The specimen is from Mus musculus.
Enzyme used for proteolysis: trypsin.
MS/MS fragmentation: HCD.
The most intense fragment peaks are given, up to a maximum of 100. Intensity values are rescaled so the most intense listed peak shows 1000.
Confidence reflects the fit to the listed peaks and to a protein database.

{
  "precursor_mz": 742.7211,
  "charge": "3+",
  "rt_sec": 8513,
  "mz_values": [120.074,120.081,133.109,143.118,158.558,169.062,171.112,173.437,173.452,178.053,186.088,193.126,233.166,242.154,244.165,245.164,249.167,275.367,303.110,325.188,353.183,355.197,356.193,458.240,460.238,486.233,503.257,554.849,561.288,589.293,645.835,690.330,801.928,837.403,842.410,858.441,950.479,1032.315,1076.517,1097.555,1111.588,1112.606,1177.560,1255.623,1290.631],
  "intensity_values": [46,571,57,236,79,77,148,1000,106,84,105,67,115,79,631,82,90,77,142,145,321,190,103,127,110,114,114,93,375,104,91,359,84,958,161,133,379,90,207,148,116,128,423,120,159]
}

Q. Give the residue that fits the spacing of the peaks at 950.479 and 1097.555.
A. The gap is 147.076, which matches phenylalanine (F), residue mass 147.068.

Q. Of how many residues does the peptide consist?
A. 21 residues.

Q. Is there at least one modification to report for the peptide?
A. No, none to report.

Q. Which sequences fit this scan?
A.
1. GLGQFGQLGLGTFLFETSEPK (prob. 0.99)

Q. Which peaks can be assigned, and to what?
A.
  120.08 imm F
  143.12 a2
  171.11 b2
  186.09 int. GQ
  244.17 y2
  355.20 y3-H2O
  356.19 b4
  460.24 y4
  486.23 b5-NH3
  503.26 b5
  561.29 y5
  690.33 y6
  837.40 y7
  858.44 b9
  950.48 y8
  1097.56 y9
  1111.59 b12-H2O
  1255.62 y11

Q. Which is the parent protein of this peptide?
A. X-linked retinitis pigmentosa GTPase regulator (Rpgr, Q9R0X5), residues 267 to 287.